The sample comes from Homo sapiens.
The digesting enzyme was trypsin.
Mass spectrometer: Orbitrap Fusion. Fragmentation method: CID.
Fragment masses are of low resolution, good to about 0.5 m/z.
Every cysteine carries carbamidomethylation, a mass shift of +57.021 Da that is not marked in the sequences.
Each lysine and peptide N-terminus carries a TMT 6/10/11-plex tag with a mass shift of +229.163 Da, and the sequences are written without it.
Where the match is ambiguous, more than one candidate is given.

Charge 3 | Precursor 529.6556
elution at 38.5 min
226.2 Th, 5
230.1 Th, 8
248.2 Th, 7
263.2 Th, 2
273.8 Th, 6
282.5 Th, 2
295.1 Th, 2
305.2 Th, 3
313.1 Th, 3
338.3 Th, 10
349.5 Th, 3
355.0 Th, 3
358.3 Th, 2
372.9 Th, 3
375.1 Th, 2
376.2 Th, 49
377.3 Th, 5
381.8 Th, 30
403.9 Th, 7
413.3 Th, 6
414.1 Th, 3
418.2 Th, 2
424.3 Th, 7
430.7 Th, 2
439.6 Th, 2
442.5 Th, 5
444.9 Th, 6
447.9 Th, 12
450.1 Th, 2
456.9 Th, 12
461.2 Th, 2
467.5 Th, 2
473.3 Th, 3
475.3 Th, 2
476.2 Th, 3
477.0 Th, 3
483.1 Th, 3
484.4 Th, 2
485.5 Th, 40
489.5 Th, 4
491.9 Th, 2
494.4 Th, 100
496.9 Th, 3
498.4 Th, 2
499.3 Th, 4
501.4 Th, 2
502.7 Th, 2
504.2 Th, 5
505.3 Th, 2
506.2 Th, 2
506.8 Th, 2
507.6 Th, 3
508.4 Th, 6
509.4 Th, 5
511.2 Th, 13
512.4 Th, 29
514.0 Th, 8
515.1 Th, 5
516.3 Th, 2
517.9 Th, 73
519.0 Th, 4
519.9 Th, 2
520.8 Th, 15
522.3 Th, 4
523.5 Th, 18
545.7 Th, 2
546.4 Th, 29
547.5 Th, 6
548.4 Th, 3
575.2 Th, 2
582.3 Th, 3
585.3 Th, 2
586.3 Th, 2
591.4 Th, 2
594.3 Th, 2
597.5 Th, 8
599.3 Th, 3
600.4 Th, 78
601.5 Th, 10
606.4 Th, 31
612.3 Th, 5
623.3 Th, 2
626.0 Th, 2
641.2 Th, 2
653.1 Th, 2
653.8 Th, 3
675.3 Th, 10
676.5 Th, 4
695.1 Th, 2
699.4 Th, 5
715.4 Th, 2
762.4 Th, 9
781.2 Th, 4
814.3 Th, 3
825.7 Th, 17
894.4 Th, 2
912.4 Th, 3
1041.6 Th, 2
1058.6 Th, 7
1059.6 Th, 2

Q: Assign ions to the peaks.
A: 376.2 (y1+ +K), 489.5 (y2+ +I), 546.4 (y3+ +G), 675.3 (y4+ +E), 338.3 (y4++), 762.4 (y5+ +S), 381.8 (y5++), 494.4 (y8++ +PGA), 600.4 (b4+), 825.7 (b7+ +PGA), 912.4 (b8+ +S), 456.9 (b8++), 1041.6 (b9+ +E), 606.4 (b11++ +GI), 485.5 (y8-H2O++), 447.9 (b8-H2O++), 512.4 (b9-H2O++), 523.5 (parent-H2O+++), 377.3 (y1+ iso1), 547.5 (y3+ iso1), 676.5 (y4+ iso1)

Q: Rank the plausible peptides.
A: GVTLPGASEGIK [confident, 99%]

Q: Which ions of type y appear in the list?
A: y1, y2, y3, y4, y5 and y8.

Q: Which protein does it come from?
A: Sodium- and chloride-dependent GABA transporter 3 (SLC6A11, P48066), residues 272 to 283.

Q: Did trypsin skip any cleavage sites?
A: Missed cleavages: none.